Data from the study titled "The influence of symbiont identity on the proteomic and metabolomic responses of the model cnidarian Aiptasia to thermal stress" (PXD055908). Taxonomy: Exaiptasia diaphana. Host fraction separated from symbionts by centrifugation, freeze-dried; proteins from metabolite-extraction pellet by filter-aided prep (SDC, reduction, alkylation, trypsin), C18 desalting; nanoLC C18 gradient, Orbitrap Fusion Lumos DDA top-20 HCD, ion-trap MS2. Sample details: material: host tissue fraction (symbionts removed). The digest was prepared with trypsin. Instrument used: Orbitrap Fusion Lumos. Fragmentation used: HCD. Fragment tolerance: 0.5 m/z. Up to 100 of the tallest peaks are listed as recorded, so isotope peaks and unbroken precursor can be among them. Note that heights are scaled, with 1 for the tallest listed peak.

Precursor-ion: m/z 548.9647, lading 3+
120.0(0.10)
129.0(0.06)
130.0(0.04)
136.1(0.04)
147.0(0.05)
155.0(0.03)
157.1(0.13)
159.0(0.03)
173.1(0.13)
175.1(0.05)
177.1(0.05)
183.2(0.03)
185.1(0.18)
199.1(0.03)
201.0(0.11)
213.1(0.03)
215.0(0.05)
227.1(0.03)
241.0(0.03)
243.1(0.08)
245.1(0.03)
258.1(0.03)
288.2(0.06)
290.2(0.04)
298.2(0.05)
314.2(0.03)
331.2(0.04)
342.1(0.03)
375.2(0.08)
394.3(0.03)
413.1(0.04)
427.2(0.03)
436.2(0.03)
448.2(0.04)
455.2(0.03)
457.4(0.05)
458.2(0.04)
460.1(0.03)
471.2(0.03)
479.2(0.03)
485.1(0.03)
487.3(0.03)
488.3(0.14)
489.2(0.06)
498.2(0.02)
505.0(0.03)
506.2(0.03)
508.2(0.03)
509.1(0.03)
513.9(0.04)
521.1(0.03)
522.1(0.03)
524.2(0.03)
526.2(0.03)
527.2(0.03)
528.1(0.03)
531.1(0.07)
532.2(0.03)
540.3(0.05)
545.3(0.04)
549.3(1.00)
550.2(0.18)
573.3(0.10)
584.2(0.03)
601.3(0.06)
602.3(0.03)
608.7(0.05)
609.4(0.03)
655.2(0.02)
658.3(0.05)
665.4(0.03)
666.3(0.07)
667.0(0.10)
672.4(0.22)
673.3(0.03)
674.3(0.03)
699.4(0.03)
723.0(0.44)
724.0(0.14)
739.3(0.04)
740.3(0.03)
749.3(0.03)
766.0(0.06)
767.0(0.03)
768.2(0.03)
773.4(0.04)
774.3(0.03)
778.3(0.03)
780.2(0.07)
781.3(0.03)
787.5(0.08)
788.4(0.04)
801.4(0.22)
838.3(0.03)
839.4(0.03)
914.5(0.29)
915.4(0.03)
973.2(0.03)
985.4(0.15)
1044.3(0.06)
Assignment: AELDRLC(cam)DALISIR
Estimated probability: 99%
Next best: nothing close
Elemental formula: C69H121N21O23S | Theoretical neutral mass: 1643.8665 Da | Cleavages seen: 11 of 13 | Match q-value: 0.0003 | From protein: glycine dehydrogenase (aminomethyl-transferring) (A0A913YKH8) | Protein positions: 659-672 | Organism: Exaiptasia diaphana | Residues whose order the peaks leave open: A1-E2, L6-C7
Fragment ions: 157.1 -> y1-18, 173.1 -> a2, 175.1 -> y1, 201.0 -> b2, 288.2 -> y2, 314.2 -> b3, 375.2 -> y3, 394.3 -> y7^2+, 471.2 -> y4-17, 487.3 -> b8^2+, 488.3 -> y4, 489.2 -> y4 13C, 513.9 -> b9-18^2+, 531.1 -> y9^2+, 601.3 -> y5, 602.3 -> y5 13C, 608.7 -> y10^2+, 666.3 -> y11^2+, 672.4 -> y6, 673.3 -> y6 13C, 723.0 -> y12^2+, 787.5 -> y7 or y13^2+, 1044.3 -> b9